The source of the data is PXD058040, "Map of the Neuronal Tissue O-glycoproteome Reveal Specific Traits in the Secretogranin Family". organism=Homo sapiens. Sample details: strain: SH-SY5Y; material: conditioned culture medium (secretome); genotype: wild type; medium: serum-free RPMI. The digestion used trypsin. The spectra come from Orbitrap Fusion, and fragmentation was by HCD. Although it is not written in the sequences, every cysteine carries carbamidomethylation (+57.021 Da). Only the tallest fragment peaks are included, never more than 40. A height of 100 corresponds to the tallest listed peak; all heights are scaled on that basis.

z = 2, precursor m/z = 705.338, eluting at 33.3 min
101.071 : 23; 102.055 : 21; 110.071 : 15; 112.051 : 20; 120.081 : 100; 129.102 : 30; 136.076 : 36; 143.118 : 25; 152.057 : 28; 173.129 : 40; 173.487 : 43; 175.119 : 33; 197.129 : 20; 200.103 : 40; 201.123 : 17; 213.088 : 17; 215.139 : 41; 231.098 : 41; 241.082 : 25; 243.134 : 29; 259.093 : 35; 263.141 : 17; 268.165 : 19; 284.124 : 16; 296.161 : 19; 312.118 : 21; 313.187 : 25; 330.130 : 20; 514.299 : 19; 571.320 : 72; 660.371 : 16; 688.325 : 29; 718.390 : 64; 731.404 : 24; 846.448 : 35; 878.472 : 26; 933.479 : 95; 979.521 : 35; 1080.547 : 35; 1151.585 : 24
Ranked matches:
1. EEAFSQFGPIER [99%]
Calculated mass: 1408.6623 Da; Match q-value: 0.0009; Residues the ladder does not order: P9-E11
Labelled peaks:
175.12	y1
514.30	y4
571.32	y5
718.39	y6
846.45	y7
933.48	y8
1080.55	y9
1151.59	y10
259.09	b2
330.13	b3
241.08	b2-H2O
312.12	b3-H2O
102.06	a1
231.10	a2
215.14	int IE-CO
243.13	int IE
268.17	int GPI
101.07	immonium Q
120.08	immonium F